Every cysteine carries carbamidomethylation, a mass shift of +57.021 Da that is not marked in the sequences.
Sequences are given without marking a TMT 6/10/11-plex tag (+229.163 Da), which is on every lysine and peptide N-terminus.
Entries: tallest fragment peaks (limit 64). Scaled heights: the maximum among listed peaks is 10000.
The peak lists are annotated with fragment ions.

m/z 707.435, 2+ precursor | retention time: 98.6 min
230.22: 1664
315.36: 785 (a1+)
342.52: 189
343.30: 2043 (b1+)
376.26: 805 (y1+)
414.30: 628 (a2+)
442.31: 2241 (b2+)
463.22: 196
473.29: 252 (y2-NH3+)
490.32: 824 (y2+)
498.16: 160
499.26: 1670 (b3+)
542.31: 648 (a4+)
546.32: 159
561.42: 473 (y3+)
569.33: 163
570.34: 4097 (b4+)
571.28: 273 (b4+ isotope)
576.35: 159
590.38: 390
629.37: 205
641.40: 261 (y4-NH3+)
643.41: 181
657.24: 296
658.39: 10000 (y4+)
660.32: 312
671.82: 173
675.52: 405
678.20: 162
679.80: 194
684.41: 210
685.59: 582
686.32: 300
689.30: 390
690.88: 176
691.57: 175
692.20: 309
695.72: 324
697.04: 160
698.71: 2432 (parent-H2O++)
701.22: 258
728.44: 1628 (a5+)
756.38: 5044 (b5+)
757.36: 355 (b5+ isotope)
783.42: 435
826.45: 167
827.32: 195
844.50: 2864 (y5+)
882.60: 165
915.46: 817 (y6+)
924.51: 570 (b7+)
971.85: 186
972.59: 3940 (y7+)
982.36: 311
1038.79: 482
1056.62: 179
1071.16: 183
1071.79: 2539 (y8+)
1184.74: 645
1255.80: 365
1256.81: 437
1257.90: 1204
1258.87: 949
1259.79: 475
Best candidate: LVGAWPANK
Certainty: almost certain
Mods: only the fixed ones; Molecular formula: C61[13C]8H110N14[15N]2O15; Calculated monoisotopic mass: 1412.8546 Da; Share of listed intensity explained: 76%; Cleavages seen: 8 of 8; From protein: Desumoylating isopeptidase 1 (PAPYR_4637, A0ABQ8UJD4); Organism: Paratrimastix pyriformis; Residues whose order the peaks leave open: none

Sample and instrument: Species sampled: Paratrimastix pyriformis. The study maps the subcellular proteome of the free-living anaerobic flagellate Paratrimastix pyriformis, which has reduced mitochondria, using LOPIT. Differential centrifugation fractions were TMT-labelled, pooled into one multiplex and split into high-pH reversed-phase fractions, to assign proteins to organelles including those of one-carbon folate metabolism. Sample details: material: cells; tmt channels: differential centrifugation subcellular fractions (LOPIT). Digest: trypsin. Note that the data were acquired on Orbitrap Fusion with CID fragmentation. Fragment tolerance: 0.5 m/z.